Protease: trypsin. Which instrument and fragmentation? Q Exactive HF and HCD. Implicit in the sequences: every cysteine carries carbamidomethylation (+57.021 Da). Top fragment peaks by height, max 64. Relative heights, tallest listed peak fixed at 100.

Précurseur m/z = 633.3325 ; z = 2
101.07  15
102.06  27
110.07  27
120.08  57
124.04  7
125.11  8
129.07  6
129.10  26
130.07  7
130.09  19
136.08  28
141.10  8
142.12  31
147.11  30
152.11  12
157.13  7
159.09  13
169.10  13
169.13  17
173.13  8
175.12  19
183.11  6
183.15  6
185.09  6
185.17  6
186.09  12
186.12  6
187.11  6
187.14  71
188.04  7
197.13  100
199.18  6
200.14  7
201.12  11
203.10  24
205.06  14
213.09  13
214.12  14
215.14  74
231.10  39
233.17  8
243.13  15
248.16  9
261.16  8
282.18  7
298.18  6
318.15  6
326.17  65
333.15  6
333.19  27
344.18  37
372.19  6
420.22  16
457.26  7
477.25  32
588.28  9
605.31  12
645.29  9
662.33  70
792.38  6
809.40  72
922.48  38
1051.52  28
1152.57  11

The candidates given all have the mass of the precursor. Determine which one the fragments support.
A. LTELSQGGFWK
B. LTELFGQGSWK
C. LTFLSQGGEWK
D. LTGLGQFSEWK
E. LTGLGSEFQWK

B
How many b and y ions match? 9 for A, 13 for B, 5 for C, 5 for D and 5 for E.

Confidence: 99%
Assignments:
197.13,b2-H2O
215.14,b2
809.40,y7
187.14,a2
662.33,y6
326.17,b3-H2O
120.08,Imm-F
231.10,int. TE
922.48,y8
344.18,b3
477.25,y4
147.11,y1
1051.52,y9
333.19,y2
102.06,Imm-E
129.10,y1-H2O
203.10,int. TE-CO
130.09,y1-NH3
420.22,y3
243.13,int. EL
101.07,Imm-Q
159.09,Imm-W
213.09,int. TE-H2O
186.09,int. GQ
605.31,y5
1152.57,y10
588.28,y5-NH3
261.16,int. LF
233.17,int. LF-CO
457.26,b4
333.15,int. FGQ
792.38,y7-NH3